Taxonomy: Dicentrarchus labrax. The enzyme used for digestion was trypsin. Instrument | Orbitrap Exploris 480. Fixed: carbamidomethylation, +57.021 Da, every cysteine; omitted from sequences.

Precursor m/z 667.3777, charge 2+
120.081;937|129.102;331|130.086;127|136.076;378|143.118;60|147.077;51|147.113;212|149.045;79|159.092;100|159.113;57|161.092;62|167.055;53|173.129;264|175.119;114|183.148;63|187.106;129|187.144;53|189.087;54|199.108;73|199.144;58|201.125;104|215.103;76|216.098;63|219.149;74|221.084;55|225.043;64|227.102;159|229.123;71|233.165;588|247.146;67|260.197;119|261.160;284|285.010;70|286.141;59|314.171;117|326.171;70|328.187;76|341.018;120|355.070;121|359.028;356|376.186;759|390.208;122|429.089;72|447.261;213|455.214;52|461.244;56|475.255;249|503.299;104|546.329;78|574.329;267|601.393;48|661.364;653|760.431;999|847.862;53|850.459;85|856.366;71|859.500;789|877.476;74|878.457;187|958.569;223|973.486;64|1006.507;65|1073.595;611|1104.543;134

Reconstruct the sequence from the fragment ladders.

A precursor at m/z 667.3777 with charge 2+ means a neutral mass of 1332.741 Da.

y series (read from the C-terminus; start 19.018, water plus a proton):
y1 147.077: +128.059 = Q
y3 390.208: +243.131 = a gap that fits D + K, or R + S (order open)
y4 503.299: +113.091 = L/I
y6 661.364: +158.065 = a gap that fits A + S, or G + T (order open)
y8 859.500: +198.136 = possibly V + V
y9 958.569: +99.069 = V
y10 1073.595: +115.026 = D
From the last y ion up to MH+: 260.15 = a gap that fits F + L/I (order open)

b ladder from the N-terminus, baseline proton = 1.007:
b2 261.160: +260.153 = a gap that fits F + L/I (order open)
b3 376.186: +115.026 = D
b4 475.255: +99.069 = V
b5 574.329: +99.074 = V
b7 760.431: +186.102 = a gap that fits S + V (order open)

Between the cleavages of b 574.329 and y 661.364, by the precursor mass: 99.06 = V
Between the cleavages of b 760.431 and y 661.364, by the precursor mass: 87.04 = S
Between the cleavages of b 760.431 and y 503.299, by the precursor mass: 71.03 = A

Putting the steps together: (260.153 Da)DVVVSAL(243.131 Da)Q. This is not a full sequence. Leu and Ile weigh the same, so both are written L.

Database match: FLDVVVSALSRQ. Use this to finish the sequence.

Gap 260.153 -> FL (260.152)
Gap 243.131 -> SR (243.133)
The peptide's calculated mass is 1332.740 Da.

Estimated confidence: very strong, 99%
Fragment assignments:
  120.081 F immonium
  147.077 y1
  159.113 int VS-CO
  173.129 int LS-CO
  187.106 int VS
  199.144 int VV
  201.125 int LS
  215.103 int DV
  233.165 a2
  261.160 b2
  314.171 int DVV
  328.187 int LDV
  376.186 b3
  390.208 y3
  447.261 a4
  475.255 b4
  503.299 y4
  546.329 a5
  574.329 b5
  661.364 y6
  760.431 b7
  859.500 y8
  958.569 y9
  1073.595 y10